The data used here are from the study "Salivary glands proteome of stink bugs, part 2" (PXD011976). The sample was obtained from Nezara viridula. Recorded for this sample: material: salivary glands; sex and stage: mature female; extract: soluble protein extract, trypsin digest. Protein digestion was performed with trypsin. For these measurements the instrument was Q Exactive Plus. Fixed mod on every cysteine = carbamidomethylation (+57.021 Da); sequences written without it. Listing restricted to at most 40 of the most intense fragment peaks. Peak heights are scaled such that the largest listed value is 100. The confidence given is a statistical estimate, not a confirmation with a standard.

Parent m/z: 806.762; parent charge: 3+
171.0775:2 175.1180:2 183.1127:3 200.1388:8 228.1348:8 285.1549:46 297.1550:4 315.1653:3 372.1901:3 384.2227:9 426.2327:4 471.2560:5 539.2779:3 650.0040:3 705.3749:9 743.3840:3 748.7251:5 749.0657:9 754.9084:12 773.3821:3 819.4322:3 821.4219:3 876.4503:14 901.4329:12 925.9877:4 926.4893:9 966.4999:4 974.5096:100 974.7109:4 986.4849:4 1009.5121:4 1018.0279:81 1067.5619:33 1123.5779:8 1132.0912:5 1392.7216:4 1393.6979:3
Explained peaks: {"y1": 175.1180, "int VQ-CO": 200.1388, "int VQ": 228.1348, "b3": 285.1549, "int QVS-H2O": 297.1550, "int QVS": 315.1653, "b4": 384.2227, "b5": 471.2560, "int PVNEV": 539.2779, "y11^2": 705.3749, "y12^2": 754.9084, "y13^2": 819.4322, "y14^2": 876.4503, "y15^2": 925.9877, "y15^2+i": 926.4893, "y16^2": 974.5096, "y7": 986.4849, "y17^2": 1018.0279, "y18^2": 1067.5619, "y11-NH3": 1392.7216}
ID: GVQVSPVNEVPVLNGRPWWER (confidence 99%)
Modifications: none; Elemental formula: C110H168N32O30; Calculated monoisotopic mass: 2417.2604 Da; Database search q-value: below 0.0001; Species: Nezara viridula